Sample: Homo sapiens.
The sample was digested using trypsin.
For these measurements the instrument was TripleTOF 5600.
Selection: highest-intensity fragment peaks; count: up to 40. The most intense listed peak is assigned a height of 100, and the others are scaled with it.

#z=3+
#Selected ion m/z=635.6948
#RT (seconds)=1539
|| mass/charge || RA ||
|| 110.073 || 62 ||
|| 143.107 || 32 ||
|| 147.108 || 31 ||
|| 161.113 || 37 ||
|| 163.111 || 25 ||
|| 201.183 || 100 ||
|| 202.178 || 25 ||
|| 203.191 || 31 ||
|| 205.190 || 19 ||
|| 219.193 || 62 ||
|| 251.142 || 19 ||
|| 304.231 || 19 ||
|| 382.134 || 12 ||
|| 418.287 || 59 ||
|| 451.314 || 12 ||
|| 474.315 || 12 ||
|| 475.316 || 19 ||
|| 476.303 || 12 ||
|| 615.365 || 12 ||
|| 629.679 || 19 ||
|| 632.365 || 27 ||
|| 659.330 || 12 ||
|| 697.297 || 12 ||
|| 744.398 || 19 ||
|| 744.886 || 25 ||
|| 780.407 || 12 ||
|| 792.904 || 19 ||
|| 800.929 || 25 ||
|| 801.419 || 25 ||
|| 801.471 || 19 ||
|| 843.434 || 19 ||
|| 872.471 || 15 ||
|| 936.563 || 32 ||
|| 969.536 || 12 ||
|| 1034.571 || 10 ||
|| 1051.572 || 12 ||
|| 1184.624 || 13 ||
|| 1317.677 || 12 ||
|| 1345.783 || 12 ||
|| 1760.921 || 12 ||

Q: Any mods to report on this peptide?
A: Yes: an iTRAQ 8-plex tag on the N-terminus and an iTRAQ 8-plex tag on K11.

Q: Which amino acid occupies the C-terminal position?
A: K (lysine).

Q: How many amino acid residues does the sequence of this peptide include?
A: Its length is 11 residues.

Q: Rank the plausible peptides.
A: (itraq8)-LGIHEDSQNRK(itraq8)
How sure: 99%

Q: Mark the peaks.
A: 110.073 = immonium H | 382.134 = internal HED | 451.314 = y1+ | 475.316 = b2+ | 744.398 = y10++ | 936.563 = y5+ | 969.536 = b6+ | 1034.571 = y6-NH3+ | 1051.572 = y6+ | 1184.624 = b8+ | 1317.677 = y8+

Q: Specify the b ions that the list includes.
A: b2, b6 and b8.

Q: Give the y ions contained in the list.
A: y1, y5, y6, y8 and y10.

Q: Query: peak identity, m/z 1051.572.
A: The m/z 1051.572 peak is y6+, meaning the last 6 residues (DSQNRK), charge 1+.

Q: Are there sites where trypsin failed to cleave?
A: Missed cleavage count: 1; located after R10.